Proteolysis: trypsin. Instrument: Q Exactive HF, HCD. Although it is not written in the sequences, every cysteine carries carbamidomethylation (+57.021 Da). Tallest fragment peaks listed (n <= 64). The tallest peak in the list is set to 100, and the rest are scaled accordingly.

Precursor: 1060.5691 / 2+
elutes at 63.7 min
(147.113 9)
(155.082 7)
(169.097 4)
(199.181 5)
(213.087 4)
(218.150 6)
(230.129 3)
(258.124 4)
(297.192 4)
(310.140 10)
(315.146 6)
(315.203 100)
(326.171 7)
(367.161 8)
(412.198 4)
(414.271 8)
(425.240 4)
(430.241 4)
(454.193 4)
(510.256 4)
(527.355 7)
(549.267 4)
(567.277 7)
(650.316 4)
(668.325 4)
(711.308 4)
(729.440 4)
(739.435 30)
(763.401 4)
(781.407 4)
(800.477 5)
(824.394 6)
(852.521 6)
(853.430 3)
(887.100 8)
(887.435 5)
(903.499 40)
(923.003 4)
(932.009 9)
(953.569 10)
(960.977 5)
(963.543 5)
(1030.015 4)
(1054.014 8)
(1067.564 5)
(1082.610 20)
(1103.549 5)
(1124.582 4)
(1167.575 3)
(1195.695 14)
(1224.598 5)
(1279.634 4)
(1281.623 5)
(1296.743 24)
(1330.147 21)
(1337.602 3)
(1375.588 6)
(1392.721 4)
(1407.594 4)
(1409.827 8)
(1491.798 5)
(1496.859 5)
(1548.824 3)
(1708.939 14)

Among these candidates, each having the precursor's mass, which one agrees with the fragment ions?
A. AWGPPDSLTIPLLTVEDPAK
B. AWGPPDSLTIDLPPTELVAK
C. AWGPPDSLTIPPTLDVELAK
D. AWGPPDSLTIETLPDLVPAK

AWGPPDSLTIETLPDLVPAK, option D.

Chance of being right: 0.99
Fragment matches:
* 147.113 = y1
* 155.082 = internal GP
* 169.097 = internal PA
* 213.087 = internal PD
* 218.150 = y2
* 230.129 = a2
* 258.124 = b2
* 297.192 = y3-H2O
* 310.140 = internal PPD
* 315.146 = b3
* 315.203 = y3
* 326.171 = internal LPD
* 367.161 = internal GPPD
* 412.198 = b4
* 414.271 = y4
* 425.240 = internal PDLV
* 510.256 = internal PPDSL
* 527.355 = y5
* 711.308 = b7
* 739.435 = y7
* 824.394 = b8
* 852.521 = y8
* 903.499 = y17²⁺
* 923.003 = y18-H2O²⁺
* 932.009 = y18²⁺
* 953.569 = y9
* 1082.610 = y10
* 1167.575 = b11
* 1195.695 = y11
* 1296.743 = y12
* 1409.827 = y13
* 1496.859 = y14
* 1708.939 = y16